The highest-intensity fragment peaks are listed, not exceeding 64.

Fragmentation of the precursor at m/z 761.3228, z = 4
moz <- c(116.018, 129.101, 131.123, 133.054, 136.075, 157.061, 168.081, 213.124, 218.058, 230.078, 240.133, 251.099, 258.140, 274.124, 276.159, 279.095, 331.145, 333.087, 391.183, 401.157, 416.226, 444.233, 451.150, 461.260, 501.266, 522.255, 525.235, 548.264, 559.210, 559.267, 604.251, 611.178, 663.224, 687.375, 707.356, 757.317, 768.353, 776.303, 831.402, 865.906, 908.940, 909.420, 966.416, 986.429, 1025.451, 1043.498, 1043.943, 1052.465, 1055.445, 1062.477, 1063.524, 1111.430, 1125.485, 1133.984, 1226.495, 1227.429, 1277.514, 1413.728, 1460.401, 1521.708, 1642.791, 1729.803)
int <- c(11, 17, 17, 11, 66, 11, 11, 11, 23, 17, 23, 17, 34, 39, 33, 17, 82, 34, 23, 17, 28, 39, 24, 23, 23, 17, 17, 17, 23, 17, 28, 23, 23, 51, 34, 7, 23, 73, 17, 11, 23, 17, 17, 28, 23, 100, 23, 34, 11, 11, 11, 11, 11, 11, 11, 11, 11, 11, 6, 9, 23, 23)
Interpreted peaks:
y1-H2O 129.101
imm(Y) 136.075
int ND 230.078
y2-H2O 258.140
b2 274.124
y2 276.159
b3 331.145
int C(+57.02)GD 333.087
y3 391.183
b4 444.233
int GDYD 451.150
y4-H2O 501.266
y10++ 522.255
int PDGSPA 525.235
y15+++ 548.264
b5 604.251
y6 687.375
y13++ 707.356
b7 776.303
y18++ 966.416
y19-NH3++ 986.429
y10 1043.498
y20-NH3++ 1043.943
y20++ 1052.465
b10 1111.430
y21-NH3++ 1125.485
y21++ 1133.984
y15 1642.791
y16 1729.803
Proposed peptide: LC(+57.02)GLC(+57.02)GDYDGDSSNDNQKPDGSPAKDEK 99%
Chemical formula: C121H188N36O52S2
Calculated monoisotopic mass: 3041.2615 Da
Explained intensity: 65%
Cleavages seen: 14 of 27
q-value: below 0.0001
Neutral mass: 3041.262 Da
Order taken from the database: L1-C2, G6-D7, D9-G10, D11-S12, N14-D15, N16-K18, P19-S22, P23-K25, E27-K28

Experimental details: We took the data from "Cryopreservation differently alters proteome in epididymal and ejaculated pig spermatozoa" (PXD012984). The sample was taken from Sus scrofa domesticus. Sample details: material: spermatozoa. Protein cleavage by trypsin. Spectrometer: TripleTOF 5600.